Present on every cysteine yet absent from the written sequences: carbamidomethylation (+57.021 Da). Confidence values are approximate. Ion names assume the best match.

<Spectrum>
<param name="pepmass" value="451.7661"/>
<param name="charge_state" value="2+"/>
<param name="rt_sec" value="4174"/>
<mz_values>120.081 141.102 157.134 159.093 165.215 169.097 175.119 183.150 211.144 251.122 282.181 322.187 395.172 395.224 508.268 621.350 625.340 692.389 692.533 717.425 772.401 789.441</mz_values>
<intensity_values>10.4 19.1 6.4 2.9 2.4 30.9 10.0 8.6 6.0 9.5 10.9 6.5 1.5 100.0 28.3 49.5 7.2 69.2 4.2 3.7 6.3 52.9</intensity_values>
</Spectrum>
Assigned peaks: y1 175.119, y2 322.187, y3 508.268, y4 621.350, y5 692.389, y6 789.441, y6(2+) 395.224, b2 211.144, b3 282.181, a2 183.150, PA-28 internal 141.102, PA internal 169.097, imm. F 120.081, imm. W 159.093
Sequence: IPAIWFR
Posterior probability: 99%
Chemical formula: C46H67N11O8; Theoretical neutral mass: 901.5174 Da; Precursor error: +0.3 ppm; Backbone bonds with an ion: 6 of 6; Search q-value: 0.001; Neutral mass: 901.518 Da; Specificity: one end was not made by the enzyme; Order taken from the database: none

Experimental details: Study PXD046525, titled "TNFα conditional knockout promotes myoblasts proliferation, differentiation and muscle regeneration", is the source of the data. Species of origin: Mus musculus. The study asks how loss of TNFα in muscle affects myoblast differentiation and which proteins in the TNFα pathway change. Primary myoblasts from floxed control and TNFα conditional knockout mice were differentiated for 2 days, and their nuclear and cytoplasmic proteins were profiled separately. Sample details: material: primary myoblasts; genotype: floxed control (Tnf flox); time: 2 days differentiation; extract: nuclear protein fraction. The protease here was trypsin. Tandem mass spectra were obtained on Orbitrap Exploris 480 by means of HCD fragmentation.